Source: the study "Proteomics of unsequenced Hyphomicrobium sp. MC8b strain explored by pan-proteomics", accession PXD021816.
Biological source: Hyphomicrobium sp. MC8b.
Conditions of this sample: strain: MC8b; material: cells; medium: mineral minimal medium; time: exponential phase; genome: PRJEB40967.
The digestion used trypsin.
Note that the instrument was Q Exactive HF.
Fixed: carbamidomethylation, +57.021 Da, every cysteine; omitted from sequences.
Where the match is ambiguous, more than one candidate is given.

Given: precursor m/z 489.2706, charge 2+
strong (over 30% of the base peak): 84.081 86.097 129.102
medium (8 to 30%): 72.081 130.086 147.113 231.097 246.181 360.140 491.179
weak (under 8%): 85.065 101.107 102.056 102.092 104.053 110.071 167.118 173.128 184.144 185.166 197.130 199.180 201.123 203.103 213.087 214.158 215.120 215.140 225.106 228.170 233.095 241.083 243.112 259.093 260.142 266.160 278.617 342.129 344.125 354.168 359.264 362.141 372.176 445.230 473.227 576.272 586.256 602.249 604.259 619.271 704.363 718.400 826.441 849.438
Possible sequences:
  KMTEEIVK: firm
Modified residues: none; Elemental formula: C42H76N10O14S; Mass error: +0.3 ppm; Matched intensity: 82%; Cleavages seen: 5 of 7; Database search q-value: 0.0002; Neutral mass: 976.527 Da; Stretches of unproven order: T3-E5
Explained peaks: 84.081 -> Imm-K-NH3, 129.102 -> y1-H2O, 86.097 -> Imm-L/I, 147.113 -> y1, 130.086 -> y1-NH3, 360.140 -> int. TEE, 72.081 -> Imm-V, 246.181 -> y2, 491.179 -> int. MTEE, 718.400 -> y6, 849.438 -> y7, 473.227 -> int. TEEI, 359.264 -> y3, 101.107 -> a1, 372.176 -> int. EEI, 104.053 -> Imm-M, 260.142 -> b2, 619.271 -> b5, 228.170 -> y2-H2O, 354.168 -> int. EEI-H2O, 602.249 -> b5-NH3, 342.129 -> int. TEE-H2O, 102.056 -> Imm-E, 243.112 -> b2-NH3